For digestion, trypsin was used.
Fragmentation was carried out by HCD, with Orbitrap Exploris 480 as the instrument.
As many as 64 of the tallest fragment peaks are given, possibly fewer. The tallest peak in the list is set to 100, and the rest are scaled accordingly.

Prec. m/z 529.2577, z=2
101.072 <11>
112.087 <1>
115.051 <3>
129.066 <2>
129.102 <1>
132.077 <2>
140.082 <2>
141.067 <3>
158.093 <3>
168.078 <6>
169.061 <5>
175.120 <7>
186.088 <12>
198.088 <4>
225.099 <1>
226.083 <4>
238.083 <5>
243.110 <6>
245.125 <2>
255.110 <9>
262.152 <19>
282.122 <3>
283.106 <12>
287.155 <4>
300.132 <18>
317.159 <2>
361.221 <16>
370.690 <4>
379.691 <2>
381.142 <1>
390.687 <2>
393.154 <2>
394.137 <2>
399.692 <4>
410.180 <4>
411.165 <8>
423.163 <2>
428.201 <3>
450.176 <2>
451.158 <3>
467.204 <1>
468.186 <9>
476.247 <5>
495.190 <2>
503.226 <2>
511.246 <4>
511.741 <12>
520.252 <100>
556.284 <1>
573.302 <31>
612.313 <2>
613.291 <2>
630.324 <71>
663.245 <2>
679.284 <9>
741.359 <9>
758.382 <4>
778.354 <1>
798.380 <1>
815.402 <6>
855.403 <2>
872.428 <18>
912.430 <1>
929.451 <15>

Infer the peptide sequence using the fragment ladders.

Given a precursor m/z of 529.2577 and a charge of 2+, the neutral mass equals 1056.501 Da.

y ions in order from the C-terminus, measured from water plus a proton (19.018):
y1 175.120: +156.102 = R
y2 262.152: +87.032 = S
y3 361.221: +99.069 = V
y4 476.247: +115.026 = D
y5 573.302: +97.055 = P
y6 630.324: +57.022 = G
y7 758.382: +128.058 = Q
y8 815.402: +57.020 = G
y9 872.428: +57.026 = G
y10 929.451: +57.023 = G
MH+ - last y ion: 128.06 = Q

b-ion series, N-terminus onward, starting at 1.007 (a proton):
b2 186.088: +185.081 = possibly A + N, or G + Q
b3 243.110: +57.022 = G
b4 300.132: +57.022 = G

The matching peptide is QGGGQGPDVSR; 1056.495 Da is its calculated mass.

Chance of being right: 0.99
Peak labels:
- a1, 101.072
- imm. R-NH3, 112.087
- int GG, 115.051
- a2, 158.093
- b2-H2O, 168.078
- b2-NH3, 169.061
- y1, 175.120
- b2, 186.088
- b3-H2O, 225.099
- b3-NH3, 226.083
- b3, 243.110
- y2-NH3, 245.125
- y2, 262.152
- b4-H2O, 282.122
- b4-NH3, 283.106
- y5++, 287.155
- b4, 300.132
- y3, 361.221
- y7-H2O++, 370.690
- y7++, 379.691
- y8-NH3++, 399.692
- b5-H2O, 410.180
- b5-NH3, 411.165
- y9-NH3++, 428.201
- b6-H2O, 467.204
- b6-NH3, 468.186
- y4, 476.247
- prec-H2O++, 520.252
- y5, 573.302
- y6-H2O, 612.313
- y6, 630.324
- b8-H2O, 679.284
- y7-NH3, 741.359
- y7, 758.382
- b9-H2O, 778.354
- y8-NH3, 798.380
- y8, 815.402
- y9-NH3, 855.403
- y9, 872.428
- y10-NH3, 912.430
- y10, 929.451